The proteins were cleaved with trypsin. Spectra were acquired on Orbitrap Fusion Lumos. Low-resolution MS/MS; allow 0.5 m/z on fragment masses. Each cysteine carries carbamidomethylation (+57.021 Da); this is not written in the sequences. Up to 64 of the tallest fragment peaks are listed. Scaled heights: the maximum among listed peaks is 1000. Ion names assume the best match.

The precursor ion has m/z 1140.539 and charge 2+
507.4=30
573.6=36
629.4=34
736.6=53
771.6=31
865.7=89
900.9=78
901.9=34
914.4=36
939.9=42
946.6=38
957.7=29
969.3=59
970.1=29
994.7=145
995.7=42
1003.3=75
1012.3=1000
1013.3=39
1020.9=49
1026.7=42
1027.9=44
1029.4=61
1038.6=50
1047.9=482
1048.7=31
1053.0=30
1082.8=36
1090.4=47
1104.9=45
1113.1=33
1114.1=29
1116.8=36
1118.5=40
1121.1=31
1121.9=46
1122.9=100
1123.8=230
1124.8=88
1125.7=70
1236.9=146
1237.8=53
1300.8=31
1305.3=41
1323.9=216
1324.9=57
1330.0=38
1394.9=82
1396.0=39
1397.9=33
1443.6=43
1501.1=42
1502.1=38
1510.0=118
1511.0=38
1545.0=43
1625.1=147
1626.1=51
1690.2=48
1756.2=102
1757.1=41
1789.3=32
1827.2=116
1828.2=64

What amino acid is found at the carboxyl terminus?
R, arginine.

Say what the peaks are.
573.6 (y5), 736.6 (y6), 865.7 (y7), 994.7 (y8), 1123.8 (y9), 1236.9 (y10), 1323.9 (y11), 1394.9 (y12), 1510.0 (y13), 1625.1 (y14), 1756.2 (y15), 1827.2 (y16), 914.4 (y16 2+), 1012.3 (y18 2+), 1047.9 (y19 2+), 771.6 (b8), 957.7 (b10), 1545.0 (b15), 507.4 (b6-H2O), 1026.7 (b11-H2O), 1397.9 (b14-H2O), 995.7 (y8 13C), 1124.8 (y9 13C), 1237.8 (y10 13C), 1324.9 (y11 13C), 1396.0 (y12 13C), 1511.0 (y13 13C), 1626.1 (y14 13C), 1757.1 (y15 13C), 1828.2 (y16 13C)

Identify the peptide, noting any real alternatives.
SVAPVAMDDASLEEEYVDLAR - 99%

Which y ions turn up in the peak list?
y5, y6, y7, y8, y9, y10, y11, y12, y13, y14, y15, y16, y18 and y19.

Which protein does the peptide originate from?
L-gulonolactone oxidase (SELMODRAFT_97935, D8RNQ7), residues 234 to 254.

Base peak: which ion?
The peak at m/z 1012.3 comes from y18 2+, that is, the last 18 residues (PVAMDDASLEEEYVDLAR), charge 2+.